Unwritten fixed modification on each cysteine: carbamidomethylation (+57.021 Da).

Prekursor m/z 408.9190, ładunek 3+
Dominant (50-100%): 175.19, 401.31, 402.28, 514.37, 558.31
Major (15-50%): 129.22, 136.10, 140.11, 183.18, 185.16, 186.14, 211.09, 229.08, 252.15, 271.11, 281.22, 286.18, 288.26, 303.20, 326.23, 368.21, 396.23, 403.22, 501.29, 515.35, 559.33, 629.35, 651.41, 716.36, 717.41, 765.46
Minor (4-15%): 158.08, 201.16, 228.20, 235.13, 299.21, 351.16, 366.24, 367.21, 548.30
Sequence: GKLPISAGVVQR (0.99)
Modifications: none | Elemental formula: C54H97N17O15 | Error: +0.1 ppm | Matched intensity: 45% | From protein: Uncharacterized protein (Tery_3997, Q10XK4) | Species: Trichodesmium erythraeum | Order not shown by the fragments: G1-K2
Peak labels: a2 or y1-NH3 158.08, y1 175.19, b2 186.14, b3-H2O 281.22, y2-NH3 286.18, b3 299.21, y2 303.20, a4 368.21, b4 396.23, y3 402.28, y3 13C 403.22, y4 501.29, y5 558.31, y6 629.35, y7 716.36

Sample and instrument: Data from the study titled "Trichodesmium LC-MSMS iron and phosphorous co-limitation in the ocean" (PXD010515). Species of origin: Trichodesmium erythraeum IMS101. Experimental condition: strain: IMS101. Proteins were subjected to digestion with trypsin. Data were collected on Orbitrap Fusion. Fragment tolerance: 0.5 m/z.